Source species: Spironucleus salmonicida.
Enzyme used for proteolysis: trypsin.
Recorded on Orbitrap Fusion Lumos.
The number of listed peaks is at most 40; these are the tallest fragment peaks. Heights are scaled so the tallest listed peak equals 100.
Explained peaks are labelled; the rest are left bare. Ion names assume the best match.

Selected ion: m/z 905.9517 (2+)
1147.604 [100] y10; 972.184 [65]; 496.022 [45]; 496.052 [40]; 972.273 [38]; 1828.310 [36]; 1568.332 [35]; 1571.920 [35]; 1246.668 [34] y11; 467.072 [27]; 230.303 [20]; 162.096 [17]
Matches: {"SGDSAFVTDANTPFLIR": "uncertain"}